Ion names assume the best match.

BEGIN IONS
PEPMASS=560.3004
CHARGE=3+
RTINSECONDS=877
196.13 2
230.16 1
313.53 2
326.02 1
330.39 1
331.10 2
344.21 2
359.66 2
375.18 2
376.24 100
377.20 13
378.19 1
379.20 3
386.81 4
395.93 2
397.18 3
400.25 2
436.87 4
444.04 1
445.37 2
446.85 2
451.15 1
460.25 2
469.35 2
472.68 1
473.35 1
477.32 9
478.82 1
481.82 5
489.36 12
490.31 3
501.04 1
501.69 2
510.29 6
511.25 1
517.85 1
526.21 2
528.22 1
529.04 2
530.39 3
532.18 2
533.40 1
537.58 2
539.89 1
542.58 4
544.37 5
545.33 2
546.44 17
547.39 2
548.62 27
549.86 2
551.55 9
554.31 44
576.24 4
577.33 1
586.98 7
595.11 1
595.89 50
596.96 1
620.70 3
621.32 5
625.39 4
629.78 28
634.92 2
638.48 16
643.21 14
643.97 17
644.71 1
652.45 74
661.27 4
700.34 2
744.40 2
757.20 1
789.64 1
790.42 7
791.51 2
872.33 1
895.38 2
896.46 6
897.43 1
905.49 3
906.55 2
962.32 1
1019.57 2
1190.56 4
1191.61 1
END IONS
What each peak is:
y1 376.24
y1+i 377.20
y7^2 445.37
b7^2 481.82
y2 489.36
y2+i 490.31
y3 546.44
y3+i 547.39
y9-18^2 551.55
precursor-18^3 554.31
b10^2 595.89
b11-18^2 or b4-18 643.21
b11^2 652.45
b4 661.27
b5 790.42
b5+i 791.51
b6 905.49
b6+i 906.55
b8 1019.57
b10 1190.56
b10+i 1191.61
Candidate: (tmt)-GIC(cam)TEDGGNGIK(tmt)
Confidence in the match: confident
PTMs: a TMT 6/10/11-plex tag on the N-terminus, carbamidomethylation on C3 and a TMT 6/10/11-plex tag on K12 | Monoisotopic mass: 1677.8762 Da | Mass error: +1.9 ppm | Intensity explained: 62% | Bond coverage: 8 of 11 | Measured neutral mass: 1677.879 Da

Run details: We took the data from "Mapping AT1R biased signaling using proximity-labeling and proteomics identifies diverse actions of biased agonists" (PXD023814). The sample derives from Homo sapiens. Experimental condition: material: cells (streptavidin-enriched proximity-labeled proteins); genotype: doxycycline-inducible AT1R-APEX overexpression; extract: biotin-streptavidin enrichment; method: TMT multiplexed labeling, Orbitrap. The proteins were cleaved with trypsin. The fragmentation method was CID. Fragments were measured at unit resolution, so match them within 0.5 m/z.